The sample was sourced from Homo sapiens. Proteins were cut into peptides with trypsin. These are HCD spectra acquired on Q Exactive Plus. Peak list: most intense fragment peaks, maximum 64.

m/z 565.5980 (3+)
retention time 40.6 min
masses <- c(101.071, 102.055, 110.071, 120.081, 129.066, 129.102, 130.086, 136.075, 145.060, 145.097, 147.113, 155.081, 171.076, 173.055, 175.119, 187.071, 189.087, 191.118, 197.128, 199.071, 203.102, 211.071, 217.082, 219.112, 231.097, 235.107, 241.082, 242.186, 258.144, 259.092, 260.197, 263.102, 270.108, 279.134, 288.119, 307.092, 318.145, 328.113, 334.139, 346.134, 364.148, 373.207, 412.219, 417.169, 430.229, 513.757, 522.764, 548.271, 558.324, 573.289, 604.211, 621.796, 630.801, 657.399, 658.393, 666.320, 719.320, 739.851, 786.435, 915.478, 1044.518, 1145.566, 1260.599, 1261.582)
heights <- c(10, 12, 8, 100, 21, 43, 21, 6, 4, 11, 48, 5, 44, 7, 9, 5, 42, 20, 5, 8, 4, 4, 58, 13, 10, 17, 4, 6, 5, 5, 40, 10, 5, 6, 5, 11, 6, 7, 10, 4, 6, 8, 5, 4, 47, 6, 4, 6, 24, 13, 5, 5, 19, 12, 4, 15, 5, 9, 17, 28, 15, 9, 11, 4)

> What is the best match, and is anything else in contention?
* TDFADTEEEVKGPEK (99%)

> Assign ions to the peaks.
immonium E (102.055); immonium F (120.081); y1-H2O (129.102); y1-NH3 (130.086); y1 (147.113); GP internal (155.081); AD internal (187.071); a2 (189.087); FA-CO internal (191.118); b2-H2O (199.071); TE-CO internal (203.102); b2 (217.082); FA internal (219.112); TE internal (231.097); DF-CO internal (235.107); EE-H2O internal (241.082); y2-H2O (258.144); EE internal (259.092); DF internal (263.102); ADT-H2O internal (270.108); ADT internal (288.119); DFA internal (334.139); b3 (364.148); y3 (373.207); y4-H2O (412.219); y4 (430.229); y9-H2O++ (513.757); y9++ (522.764); y5 (558.324); y10++ (573.289); y11-H2O++ (621.796); y11++ (630.801); y6 (657.399); y12++ (666.320); y13++ (739.851); y7 (786.435); y8 (915.478); y9 (1044.518); y10 (1145.566); y11 (1260.599)

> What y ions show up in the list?
y1, y3, y4, y5, y6, y7, y8, y9, y10, y11, y12 and y13.